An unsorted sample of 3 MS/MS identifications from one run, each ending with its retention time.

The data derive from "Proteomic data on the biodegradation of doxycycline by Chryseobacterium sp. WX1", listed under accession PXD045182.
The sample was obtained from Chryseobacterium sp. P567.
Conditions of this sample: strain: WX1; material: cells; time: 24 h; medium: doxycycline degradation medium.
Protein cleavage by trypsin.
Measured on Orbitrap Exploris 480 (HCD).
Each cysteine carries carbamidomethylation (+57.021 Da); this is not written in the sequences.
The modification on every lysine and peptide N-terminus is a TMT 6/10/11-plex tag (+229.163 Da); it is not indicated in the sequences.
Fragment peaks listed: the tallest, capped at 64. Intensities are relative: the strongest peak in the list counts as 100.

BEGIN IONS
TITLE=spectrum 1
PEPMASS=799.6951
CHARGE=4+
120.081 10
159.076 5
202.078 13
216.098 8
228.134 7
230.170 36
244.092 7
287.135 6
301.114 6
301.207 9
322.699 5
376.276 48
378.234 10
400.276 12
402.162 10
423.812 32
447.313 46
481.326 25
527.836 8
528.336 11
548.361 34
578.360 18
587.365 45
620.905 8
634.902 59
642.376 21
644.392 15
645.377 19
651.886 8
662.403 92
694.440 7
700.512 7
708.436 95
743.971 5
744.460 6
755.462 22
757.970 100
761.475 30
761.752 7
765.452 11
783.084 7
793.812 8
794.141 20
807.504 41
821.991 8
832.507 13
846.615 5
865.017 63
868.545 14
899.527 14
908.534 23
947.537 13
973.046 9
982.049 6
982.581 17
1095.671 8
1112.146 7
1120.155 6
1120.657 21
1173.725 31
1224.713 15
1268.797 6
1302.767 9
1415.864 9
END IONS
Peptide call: IKPQETLFVVDSM[Oxidation]TGQDAVNTAK [very high]
Peak labels: [(120.081, "imm(F)"), (159.076, "int. TG"), (216.098, "int. NT"), (230.170, "intact tag"), (244.092, "int. QD"), (287.135, "int. TGQ"), (301.114, "int. GQD"), (322.699, "y4-18(2+)"), (376.276, "y1"), (402.162, "int. TGQD"), (447.313, "y2"), (527.836, "b5(2+)"), (548.361, "y3"), (578.360, "b6(2+)"), (634.902, "b7(2+)"), (644.392, "y4-18"), (645.377, "y4-17"), (662.403, "y4"), (700.512, "b2"), (708.436, "b8(2+)"), (757.970, "b9(2+)"), (761.475, "y5"), (807.504, "b10(2+)"), (832.507, "y6"), (865.017, "b11(2+)"), (899.527, "b12-18(2+)"), (908.534, "b12(2+)"), (947.537, "y7"), (973.046, "b13-18(2+)"), (982.049, "b13(2+)"), (1268.797, "b7"), (1415.864, "b8")]
Eluted at 36.2 min

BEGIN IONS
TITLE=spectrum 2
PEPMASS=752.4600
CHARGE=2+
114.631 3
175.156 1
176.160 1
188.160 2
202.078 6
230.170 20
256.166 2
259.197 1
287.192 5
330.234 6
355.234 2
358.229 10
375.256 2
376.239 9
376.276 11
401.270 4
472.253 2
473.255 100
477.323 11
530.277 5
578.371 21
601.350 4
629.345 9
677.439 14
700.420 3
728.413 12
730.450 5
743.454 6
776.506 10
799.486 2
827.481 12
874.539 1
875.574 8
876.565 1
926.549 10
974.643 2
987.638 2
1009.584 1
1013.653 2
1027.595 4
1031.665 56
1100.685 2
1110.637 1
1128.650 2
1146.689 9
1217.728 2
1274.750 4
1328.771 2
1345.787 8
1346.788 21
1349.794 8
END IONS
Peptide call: GAN[Deamidated]GVVVVTTK [very high]
Peak labels: [(230.170, "intact tag"), (256.166, "int. GVV"), (259.197, "a1"), (287.192, "b1"), (330.234, "a2"), (355.234, "int. GVVV"), (358.229, "b2"), (376.276, "y1"), (473.255, "b3"), (477.323, "y2"), (530.277, "b4"), (578.371, "y3"), (601.350, "a5"), (629.345, "b5"), (677.439, "y4"), (700.420, "a6"), (728.413, "b6"), (743.454, "precursor-18(2+)"), (776.506, "y5"), (799.486, "a7"), (827.481, "b7"), (875.574, "y6"), (926.549, "b8"), (974.643, "y7"), (1009.584, "b9-18"), (1013.653, "y8-18"), (1027.595, "b9"), (1031.665, "y8"), (1110.637, "b10-18"), (1128.650, "b10"), (1146.689, "y9"), (1217.728, "y10")]
Eluted at 26.9 min

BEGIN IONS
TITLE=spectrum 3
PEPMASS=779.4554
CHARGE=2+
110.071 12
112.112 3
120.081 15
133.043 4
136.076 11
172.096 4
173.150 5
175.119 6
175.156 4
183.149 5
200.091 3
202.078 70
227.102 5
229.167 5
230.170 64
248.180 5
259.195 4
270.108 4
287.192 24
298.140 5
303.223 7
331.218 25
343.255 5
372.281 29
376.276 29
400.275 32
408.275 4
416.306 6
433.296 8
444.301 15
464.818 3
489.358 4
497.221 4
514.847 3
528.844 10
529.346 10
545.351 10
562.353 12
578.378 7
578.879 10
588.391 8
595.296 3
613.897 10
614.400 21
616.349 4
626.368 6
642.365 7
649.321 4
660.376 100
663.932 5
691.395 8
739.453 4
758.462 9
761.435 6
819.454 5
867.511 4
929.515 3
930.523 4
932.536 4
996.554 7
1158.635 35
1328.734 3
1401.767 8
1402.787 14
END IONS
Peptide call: GIPELQEWK [very high]
Peak labels: [(230.170, "intact tag"), (259.195, "a1"), (287.192, "b1"), (372.281, "a2"), (376.276, "y1"), (400.275, "b2"), (562.353, "y2"), (626.368, "b4"), (691.395, "y3"), (739.453, "b5"), (819.454, "y4"), (867.511, "b6"), (932.536, "y5"), (996.554, "b7"), (1158.635, "y7")]
Eluted at 37.3 min